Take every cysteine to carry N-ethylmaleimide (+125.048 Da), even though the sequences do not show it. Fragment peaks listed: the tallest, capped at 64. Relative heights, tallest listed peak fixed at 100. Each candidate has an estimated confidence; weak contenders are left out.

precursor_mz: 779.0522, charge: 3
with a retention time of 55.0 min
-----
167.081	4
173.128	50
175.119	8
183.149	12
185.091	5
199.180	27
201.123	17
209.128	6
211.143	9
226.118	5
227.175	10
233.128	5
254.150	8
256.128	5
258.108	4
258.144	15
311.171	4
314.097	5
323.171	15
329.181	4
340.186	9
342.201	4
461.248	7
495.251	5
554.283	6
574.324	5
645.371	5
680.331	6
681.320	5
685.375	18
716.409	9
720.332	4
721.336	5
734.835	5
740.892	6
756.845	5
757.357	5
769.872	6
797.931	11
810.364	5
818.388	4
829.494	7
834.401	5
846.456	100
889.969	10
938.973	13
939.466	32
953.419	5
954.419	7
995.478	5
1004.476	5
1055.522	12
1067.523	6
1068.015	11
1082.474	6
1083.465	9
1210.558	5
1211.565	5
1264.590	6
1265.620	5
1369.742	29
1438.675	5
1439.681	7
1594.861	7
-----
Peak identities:
y5	495.251
y7 +GQ[+0.9840]	681.320
y8 +E	810.364
y10 +SG	954.419
y11 +E	1083.465
y12 +K	1211.565
y14 +DL	1439.681
y14²⁺	720.332
y15²⁺ +V	769.872
y16²⁺ +E	834.401
y18²⁺ +PL	939.466
y21²⁺ +GAE	1068.015
b2 +SL	201.123
b3 +G	258.144
b4 +A	329.181
y19-NH3²⁺	995.478
b4-H2O	311.171
a2	173.128
internal GAE	258.108
internal EPL	340.186
internal LEV	342.201
internal PLEVD	554.283
Interpretation: SLGAEPLEVDLKESGEGQ[+0.9840]GGYAK
ID confidence: good
Modifications: deamidation on Q18
Calculated mass: 2334.1227 Da
Precursor mass error: +5.2 ppm
Taxon: Rattus norvegicus
Measured neutral mass: 2334.135 Da

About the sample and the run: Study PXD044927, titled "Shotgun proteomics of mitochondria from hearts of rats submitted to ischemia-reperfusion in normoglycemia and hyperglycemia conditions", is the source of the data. The specimen is from Rattus norvegicus. The sample: material: cardiac mitochondria; treatment: ex vivo ischemia-reperfusion; medium: hyperglycemic Krebs-Henseleit buffer. Digestion was done with trypsin. MS instrument: Q Exactive HF.